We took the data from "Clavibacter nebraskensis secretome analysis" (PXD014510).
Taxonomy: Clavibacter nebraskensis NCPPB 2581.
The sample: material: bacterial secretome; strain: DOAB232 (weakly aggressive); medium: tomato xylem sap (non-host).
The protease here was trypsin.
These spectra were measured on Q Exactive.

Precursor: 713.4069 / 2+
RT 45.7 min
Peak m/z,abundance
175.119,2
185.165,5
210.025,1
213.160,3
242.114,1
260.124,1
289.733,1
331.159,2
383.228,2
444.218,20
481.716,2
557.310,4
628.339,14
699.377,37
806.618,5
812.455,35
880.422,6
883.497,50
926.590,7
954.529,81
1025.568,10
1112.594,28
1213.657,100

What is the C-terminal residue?
R = arginine.

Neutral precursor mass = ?
Take the m/z, subtract 1.00728, multiply what remains by 2, and you get 1424.799 Da.

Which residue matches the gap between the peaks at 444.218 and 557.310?
Taking the difference yields 113.092, in agreement with leucine or isoleucine (L/I), residue mass 113.084.

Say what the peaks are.
175.119,y1
444.218,y4
557.310,y5
628.339,y6
699.377,y7
812.455,y8
883.497,y9
954.529,y10
1025.568,y11
1112.594,y12
1213.657,y13
213.160,b2
383.228,b4-H2O
185.165,a2
242.114,int TSA-H2O
260.124,int TSA
331.159,int TSAA

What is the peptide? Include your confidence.
VITSAAALAALGPDR (confident)

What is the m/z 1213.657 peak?
The ion observed at m/z 1213.657 is y13. It represents the last 13 residues (TSAAALAALGPDR), charge 1+.